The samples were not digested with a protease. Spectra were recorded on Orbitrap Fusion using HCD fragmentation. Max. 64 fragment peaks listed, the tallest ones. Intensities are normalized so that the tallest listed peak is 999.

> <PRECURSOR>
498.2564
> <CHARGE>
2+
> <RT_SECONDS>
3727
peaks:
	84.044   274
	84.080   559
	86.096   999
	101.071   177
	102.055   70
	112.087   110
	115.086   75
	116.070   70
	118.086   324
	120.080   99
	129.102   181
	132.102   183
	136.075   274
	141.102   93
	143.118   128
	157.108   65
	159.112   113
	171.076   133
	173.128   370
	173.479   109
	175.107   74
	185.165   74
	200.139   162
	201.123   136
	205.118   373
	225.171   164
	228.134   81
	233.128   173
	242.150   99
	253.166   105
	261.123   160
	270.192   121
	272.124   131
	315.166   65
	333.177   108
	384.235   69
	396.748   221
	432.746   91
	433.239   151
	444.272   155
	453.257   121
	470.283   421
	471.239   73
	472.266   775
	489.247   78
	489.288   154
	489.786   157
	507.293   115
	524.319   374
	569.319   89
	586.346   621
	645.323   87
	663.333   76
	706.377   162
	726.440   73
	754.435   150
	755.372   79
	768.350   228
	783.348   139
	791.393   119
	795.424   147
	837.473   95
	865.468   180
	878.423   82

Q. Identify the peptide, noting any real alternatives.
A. STTPYLQSV (prob. 98%)

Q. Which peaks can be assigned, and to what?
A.
* 84.044 = Imm-Q-NH3
* 86.096 = Imm-L/I
* 101.071 = Imm-Q
* 118.086 = y1
* 136.075 = Imm-Y
* 171.076 = b2-H2O
* 205.118 = y2
* 272.124 = b3-H2O
* 315.166 = y3-H2O
* 333.177 = y3
* 489.247 = precursor-H2O²⁺
* 645.323 = b6-H2O
* 663.333 = b6
* 706.377 = y6
* 791.393 = b7
* 878.423 = b8

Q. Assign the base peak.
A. Peak m/z 86.096 -> Imm-L/I: the immonium ion of leucine or isoleucine.

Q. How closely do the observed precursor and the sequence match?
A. Expected m/z 498.2558; deviation +1.1 ppm.